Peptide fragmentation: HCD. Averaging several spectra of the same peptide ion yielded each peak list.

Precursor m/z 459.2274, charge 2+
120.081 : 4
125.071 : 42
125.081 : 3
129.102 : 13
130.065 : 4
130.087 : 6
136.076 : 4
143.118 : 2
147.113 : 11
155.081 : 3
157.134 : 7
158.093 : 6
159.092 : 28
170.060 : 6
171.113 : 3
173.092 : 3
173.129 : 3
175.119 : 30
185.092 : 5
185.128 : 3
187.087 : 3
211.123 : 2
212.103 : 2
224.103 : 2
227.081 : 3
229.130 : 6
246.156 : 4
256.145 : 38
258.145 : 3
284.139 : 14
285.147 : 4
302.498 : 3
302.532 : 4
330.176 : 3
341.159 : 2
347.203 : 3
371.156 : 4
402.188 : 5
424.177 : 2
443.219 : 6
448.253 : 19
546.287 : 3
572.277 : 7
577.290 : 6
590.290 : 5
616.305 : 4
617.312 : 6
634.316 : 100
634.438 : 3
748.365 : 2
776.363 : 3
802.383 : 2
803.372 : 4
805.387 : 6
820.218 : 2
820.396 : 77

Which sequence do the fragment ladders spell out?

The precursor, m/z 459.2274 with charge state 2+, has neutral mass 916.440 Da.

y series from the C-terminal end, starting value H2O + H+ (19.018):
y1 175.119: +156.101 = R
y2 246.156: +71.037 = A
y3 347.203: +101.047 = T
y4 448.253: +101.050 = T
y5 577.290: +129.037 = E
y6 634.316: +57.026 = G
y7 820.396: +186.080 = W
Delta (MH+ - last y): 97.05 = P

b ions read from the N-terminal end; the starting point is a proton (1.007):
b2 284.139: +283.132 = a mass that would fit P + W
b3 341.159: +57.020 = G

PWGETTAR is the matched peptide, and its calculated mass is 916.440 Da.

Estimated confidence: 99%
Ion assignments: y1 +R at 175.119, y2 +A at 246.156, y3 +T at 347.203, y4 +T at 448.253, y5 +E at 577.290, y6 +G at 634.316, y7 +W at 820.396, b2 +PW at 284.139, b3 +G at 341.159, y1-17 at 158.093, y2-17 at 229.130, y3-17 at 330.176, y6-18 at 616.305, y7-18 at 802.383, y7-17 at 803.372, y7-17^2 at 402.188, a2 at 256.145, TA-18 internal at 155.081, TA internal at 173.092, W immonium at 159.092, b2 13C at 285.147